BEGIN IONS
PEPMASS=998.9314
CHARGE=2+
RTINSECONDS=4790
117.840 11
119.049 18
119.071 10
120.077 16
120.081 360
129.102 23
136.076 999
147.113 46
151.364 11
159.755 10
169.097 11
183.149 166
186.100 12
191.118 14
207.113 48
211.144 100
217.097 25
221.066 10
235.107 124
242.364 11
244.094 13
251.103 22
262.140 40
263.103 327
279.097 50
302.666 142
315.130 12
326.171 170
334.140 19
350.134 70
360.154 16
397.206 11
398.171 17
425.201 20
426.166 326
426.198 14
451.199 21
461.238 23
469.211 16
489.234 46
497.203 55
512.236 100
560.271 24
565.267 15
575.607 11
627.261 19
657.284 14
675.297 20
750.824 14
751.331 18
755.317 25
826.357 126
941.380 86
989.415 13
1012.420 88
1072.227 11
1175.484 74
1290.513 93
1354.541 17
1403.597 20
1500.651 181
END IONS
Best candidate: FDYAPLDYADAQDSYDK - almost certain
Chemical formula: C90H121N19O33; Monoisotopic mass: 1995.8374 Da; Share of listed intensity explained: 88%; Bonds covered: 15 of 16; Observed mass: 1995.848 Da
Matched peaks: y1 147.113, y2 262.140, y3 425.201, y4 512.236, y5 627.261, y6 755.317, y7 826.357, y8 941.380, y9 1012.420, y10 1175.484, y11 1290.513, y12 1403.597, y13 1500.651, y13^2 750.824, b2 263.103, b3 426.166, b4 497.203, y1-H2O 129.102, a2 235.107, a3 398.171, a4 469.211, internal-AP 169.097, internal-PL-CO 183.149, internal-PL 211.144, internal-QD 244.094, internal-SY 251.103, internal-DY 279.097, internal-DAQ 315.130, internal-PLD 326.171, internal-DYA 350.134, internal-APLD 397.206, internal-PLDY 489.234, internal-PLDYA 560.271, internal-PLDYAD 675.297, immonium F 120.081, immonium Y 136.076, y13^2 13C 751.331

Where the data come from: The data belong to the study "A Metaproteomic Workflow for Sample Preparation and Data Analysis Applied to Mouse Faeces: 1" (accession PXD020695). Sample conditions: organism: mouse gut metagenome; material: faeces. Digestion: trypsin. Peptides were fragmented with HCD and the spectra were recorded on Q Exactive HF.